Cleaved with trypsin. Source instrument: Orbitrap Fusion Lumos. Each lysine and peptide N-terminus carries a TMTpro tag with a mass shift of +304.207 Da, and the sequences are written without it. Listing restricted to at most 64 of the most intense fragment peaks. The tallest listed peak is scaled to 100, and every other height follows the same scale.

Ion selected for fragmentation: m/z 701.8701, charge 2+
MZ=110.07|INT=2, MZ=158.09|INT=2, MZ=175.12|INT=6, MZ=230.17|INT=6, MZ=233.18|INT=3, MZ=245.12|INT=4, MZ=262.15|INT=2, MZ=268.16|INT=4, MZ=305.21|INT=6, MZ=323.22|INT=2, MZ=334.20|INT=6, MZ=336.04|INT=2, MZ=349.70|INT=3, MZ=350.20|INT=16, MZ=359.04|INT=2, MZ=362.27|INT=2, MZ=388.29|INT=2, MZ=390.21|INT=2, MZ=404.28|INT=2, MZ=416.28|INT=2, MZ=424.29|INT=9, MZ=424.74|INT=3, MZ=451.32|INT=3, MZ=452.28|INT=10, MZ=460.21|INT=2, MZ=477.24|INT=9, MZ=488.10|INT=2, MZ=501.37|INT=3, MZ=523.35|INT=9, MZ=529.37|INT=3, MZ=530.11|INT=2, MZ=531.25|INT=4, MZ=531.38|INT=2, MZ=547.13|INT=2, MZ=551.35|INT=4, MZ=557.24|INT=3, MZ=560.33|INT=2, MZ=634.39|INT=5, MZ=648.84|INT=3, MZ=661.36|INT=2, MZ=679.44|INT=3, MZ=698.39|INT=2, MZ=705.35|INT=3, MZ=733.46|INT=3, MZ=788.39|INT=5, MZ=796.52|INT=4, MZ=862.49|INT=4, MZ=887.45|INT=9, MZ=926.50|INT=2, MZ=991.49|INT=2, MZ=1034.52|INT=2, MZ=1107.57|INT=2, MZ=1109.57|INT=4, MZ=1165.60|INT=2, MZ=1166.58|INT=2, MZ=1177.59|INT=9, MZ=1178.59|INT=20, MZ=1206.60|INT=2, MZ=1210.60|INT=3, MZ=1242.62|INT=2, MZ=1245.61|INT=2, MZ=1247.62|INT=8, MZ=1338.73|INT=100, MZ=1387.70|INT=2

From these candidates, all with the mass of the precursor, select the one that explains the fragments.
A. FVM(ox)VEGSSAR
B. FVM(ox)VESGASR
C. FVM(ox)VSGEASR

Answer: B
How many b and y ions match? 7 for A, 9 for B and 6 for C.

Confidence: near certain, 99%
Peak annotations:
y1 175.12
y2 262.15
y4 390.21
y5 477.24
y7 705.35
b1 452.28
b2 551.35
b3 698.39
b5 926.50
y1-NH3 158.09
y2-NH3 245.12
y5-NH3 460.21
y8-CH4SO 788.39
y9-CH4SO 887.45
b3-CH4SO 634.39
b4-CH4SO 733.46
b5-CH4SO 862.49
b9-H2O 1210.60
a1 424.29
a2 523.35
cleaved tag 305.21